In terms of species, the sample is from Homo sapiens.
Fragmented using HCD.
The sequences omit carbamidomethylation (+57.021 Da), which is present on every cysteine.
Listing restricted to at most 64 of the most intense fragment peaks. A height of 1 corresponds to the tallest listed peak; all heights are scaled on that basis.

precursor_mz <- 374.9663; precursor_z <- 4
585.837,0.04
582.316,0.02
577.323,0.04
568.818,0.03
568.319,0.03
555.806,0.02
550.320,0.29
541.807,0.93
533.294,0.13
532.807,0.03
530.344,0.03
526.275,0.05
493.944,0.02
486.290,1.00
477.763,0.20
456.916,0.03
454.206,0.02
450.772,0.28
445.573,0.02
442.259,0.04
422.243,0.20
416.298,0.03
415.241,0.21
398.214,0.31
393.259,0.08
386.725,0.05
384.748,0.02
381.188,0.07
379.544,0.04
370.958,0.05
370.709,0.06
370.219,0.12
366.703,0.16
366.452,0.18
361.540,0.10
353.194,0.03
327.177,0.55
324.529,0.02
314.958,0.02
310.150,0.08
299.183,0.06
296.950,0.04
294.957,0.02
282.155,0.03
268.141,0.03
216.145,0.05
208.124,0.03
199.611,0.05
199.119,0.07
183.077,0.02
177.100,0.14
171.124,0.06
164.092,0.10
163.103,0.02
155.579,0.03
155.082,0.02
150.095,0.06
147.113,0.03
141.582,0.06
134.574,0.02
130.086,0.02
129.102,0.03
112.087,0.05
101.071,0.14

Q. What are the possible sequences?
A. (ac)-RQAQADRVNLRK
Probability: 0.99
Runners-up: none found

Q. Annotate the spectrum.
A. imm Q (101.071), imm R-NH3 (112.087), y1-H2O (129.102), y1-NH3 (130.086), y1 (147.113), b2-NH3++ (155.579), b2++ (164.092), a1 (171.124), b1 (199.119), b3++ (199.611), a2 (299.183), b2-NH3 (310.150), y8+++ (324.529), b2 (327.177), a3 (370.219), precursor-NH3++++ (370.709), precursor-NH3++++ 13C (370.958), b3-NH3 (381.188), y6-NH3++ (384.748), y6++ (393.259), b3 (398.214), y3 (416.298), y7-NH3++ (442.259), y7++ (450.772), y8++ (486.290), b4 (526.275), y4 (530.344), y9-NH3++ (541.807), y9++ (550.320), y10-NH3++ (577.323), y10++ (585.837)